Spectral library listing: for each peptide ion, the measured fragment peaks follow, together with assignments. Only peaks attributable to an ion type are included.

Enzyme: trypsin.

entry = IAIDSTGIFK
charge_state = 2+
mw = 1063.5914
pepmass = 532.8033
120.081(65)(imm(F)) 129.102(40)(y1-H2O) 147.113(18)(y1) 157.133(82)(a2) 272.161(6)(internal-TGI)
294.182(31)(y2) 359.189(6)(internal-STGI) 361.135(7)(internal-DSTG) 407.269(6)(y3) 464.286(12)(y4)
565.338(11)(y5) 652.367(42)(y6) 749.381(7)(y7-H2O) 767.393(100)(y7) 862.467(6)(y8-H2O)
880.478(95)(y8) 951.515(87)(y9)
Certainty: near certain

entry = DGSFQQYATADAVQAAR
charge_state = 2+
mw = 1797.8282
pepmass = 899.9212
101.071(5)(imm(Q)) 120.081(32)(imm(F)) 136.075(7)(imm(Y)) 207.113(3)(internal-SF-CO) 235.108(3)(internal-SF)
257.124(7)(internal-QQ) 260.090(18)(b3) 276.134(14)(internal-FQ) 292.132(3)(internal-QY) 317.189(8)(y3)
389.146(11)(b4-H2O) 407.155(5)(b4) 445.254(13)(y4) 535.214(8)(b5) 544.322(8)(y5)
615.359(28)(y6) 663.274(7)(b6) 730.384(26)(y7) 801.422(36)(y8) 826.337(6)(b7)
833.395(6)(y16-H2O++) 902.470(66)(y9) 955.493(6)(y10-H2O) 973.507(100)(y10) 1136.569(97)(y11)
1247.606(18)(y12-NH3) 1264.629(54)(y12) 1374.678(13)(y13-H2O) 1392.682(11)(y13)
Certainty: near certain

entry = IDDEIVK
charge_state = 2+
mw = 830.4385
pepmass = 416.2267
102.056(16)(imm(E)) 129.101(82)(y1-H2O) 147.111(29)(y1) 201.122(25)(a2) 229.119(5)(b2)
246.181(25)(y2) 360.104(31)(internal-DDE) 407.225(5)(prec-H2O++) 473.191(19)(b4) 488.307(10)(y4)
603.336(26)(y5) 718.362(100)(y6)
Certainty: near certain

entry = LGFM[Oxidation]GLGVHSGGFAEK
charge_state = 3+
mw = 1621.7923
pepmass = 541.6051
110.072(24)(imm(H)) 120.081(54)(imm(F)) 129.102(100)(y1-H2O) 147.112(29)(y1) 276.156(4)(y2)
347.195(3)(y3) 352.131(3)(internal-GFM[Oxidation]) 608.304(9)(y6) 695.336(22)(y7) 814.378(4)(y8-H2O)
832.396(30)(y8) 988.485(20)(y10) 1158.593(31)(y12) 1305.631(17)(y13) 1445.721(9)(y15-CH4SO)
1509.713(10)(y15)
Certainty: near certain